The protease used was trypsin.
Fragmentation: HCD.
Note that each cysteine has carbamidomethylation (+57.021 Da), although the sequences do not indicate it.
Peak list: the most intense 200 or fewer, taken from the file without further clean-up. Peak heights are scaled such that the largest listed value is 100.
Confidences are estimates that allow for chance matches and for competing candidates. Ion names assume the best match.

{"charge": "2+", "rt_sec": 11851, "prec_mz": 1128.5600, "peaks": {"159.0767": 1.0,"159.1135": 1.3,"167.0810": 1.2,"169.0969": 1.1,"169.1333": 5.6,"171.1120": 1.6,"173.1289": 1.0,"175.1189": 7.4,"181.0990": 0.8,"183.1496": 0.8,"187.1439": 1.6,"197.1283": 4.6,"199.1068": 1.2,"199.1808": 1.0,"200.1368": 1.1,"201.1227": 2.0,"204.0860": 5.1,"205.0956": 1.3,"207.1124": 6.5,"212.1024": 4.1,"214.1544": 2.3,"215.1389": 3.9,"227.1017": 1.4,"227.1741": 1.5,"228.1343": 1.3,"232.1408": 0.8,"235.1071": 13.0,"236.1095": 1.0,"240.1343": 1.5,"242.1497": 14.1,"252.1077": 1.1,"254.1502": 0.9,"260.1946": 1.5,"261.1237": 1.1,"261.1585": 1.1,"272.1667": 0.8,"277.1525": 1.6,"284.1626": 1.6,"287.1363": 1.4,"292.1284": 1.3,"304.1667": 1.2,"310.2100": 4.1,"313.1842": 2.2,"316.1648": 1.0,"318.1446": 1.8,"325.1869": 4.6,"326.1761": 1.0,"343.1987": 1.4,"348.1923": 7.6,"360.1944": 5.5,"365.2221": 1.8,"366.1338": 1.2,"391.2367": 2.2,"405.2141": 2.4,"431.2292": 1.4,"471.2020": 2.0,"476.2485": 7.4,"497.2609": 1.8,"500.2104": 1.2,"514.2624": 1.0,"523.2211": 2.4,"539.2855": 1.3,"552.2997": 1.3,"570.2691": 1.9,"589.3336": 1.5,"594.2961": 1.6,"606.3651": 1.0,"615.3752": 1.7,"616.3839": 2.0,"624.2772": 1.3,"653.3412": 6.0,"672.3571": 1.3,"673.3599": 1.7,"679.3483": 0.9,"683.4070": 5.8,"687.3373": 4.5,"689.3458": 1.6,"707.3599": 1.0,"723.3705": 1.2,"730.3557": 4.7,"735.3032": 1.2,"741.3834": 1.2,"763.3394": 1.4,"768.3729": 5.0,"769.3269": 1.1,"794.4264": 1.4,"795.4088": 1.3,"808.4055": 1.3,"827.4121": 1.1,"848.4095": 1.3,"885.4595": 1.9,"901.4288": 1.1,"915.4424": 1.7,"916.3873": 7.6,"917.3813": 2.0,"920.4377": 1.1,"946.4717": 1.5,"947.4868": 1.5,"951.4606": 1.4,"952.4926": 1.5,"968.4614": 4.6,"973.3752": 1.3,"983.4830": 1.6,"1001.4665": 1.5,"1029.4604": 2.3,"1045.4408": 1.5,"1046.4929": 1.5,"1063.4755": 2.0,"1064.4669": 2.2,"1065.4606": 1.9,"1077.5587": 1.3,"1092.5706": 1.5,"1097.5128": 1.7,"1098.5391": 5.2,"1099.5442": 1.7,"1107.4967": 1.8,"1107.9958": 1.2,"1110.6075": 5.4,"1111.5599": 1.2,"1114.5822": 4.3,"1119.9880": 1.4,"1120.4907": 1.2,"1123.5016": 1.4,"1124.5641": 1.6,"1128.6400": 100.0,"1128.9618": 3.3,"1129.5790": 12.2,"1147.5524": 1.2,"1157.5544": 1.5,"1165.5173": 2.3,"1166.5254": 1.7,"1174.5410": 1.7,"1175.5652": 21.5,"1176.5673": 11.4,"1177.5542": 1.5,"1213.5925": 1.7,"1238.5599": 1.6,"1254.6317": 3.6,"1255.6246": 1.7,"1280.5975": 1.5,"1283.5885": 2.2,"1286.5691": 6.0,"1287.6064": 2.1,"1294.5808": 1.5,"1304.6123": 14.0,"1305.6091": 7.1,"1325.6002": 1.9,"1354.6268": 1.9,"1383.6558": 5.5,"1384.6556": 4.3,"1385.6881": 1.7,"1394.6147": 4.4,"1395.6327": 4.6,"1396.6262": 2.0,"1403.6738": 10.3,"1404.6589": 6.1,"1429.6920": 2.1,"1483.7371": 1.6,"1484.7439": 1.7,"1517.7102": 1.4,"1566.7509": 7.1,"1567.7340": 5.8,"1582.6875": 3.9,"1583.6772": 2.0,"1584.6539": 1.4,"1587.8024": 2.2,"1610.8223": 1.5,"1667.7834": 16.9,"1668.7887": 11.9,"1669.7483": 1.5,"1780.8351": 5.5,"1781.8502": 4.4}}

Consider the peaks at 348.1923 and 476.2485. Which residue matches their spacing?
The gap is 128.0562, which matches glutamine (Q), residue mass 128.0586.

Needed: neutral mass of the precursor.
The value is 2255.105 Da, the product of (m/z − 1.00728) and 2.

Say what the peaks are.
207.1124 a2; 235.1071 b2; 236.1095 b2 M+1; 260.1946 y2; 325.1869 int. QIT-H2O; 343.1987 int. QIT; 348.1923 b3; 405.2141 int. YIQ; 476.2485 b4; 523.2211 int. PYFD; 552.2997 y4; 589.3336 b5; 653.3412 y5; 672.3571 b6-H2O; 673.3599 b6-NH3; 768.3729 y6; 915.4424 y7; 946.4717 y15-NH3++; 1157.5544 y9-H2O; 1175.5652 y9; 1176.5673 y9 M+1; 1286.5691 y10-H2O; 1304.6123 y10; 1305.6091 y10 M+1; 1385.6881 y11-H2O; 1403.6738 y11; 1566.7509 y12; 1667.7834 y13; 1668.7887 y13 M+1; 1780.8351 y14; 1781.8502 y14 M+1

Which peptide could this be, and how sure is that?
AYIQITYVEPYFDTYELK - 0.99

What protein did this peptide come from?
Dedicator of cytokinesis protein 6 (DOCK6, Q96HP0), residues 1818 to 1835.

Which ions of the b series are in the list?
b2, b3, b4 and b5.

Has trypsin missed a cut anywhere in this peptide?
Missed sites: 0.

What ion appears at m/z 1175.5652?
For m/z 1175.5652, the assignment is y9: the last 9 residues (PYFDTYELK), charge 1+.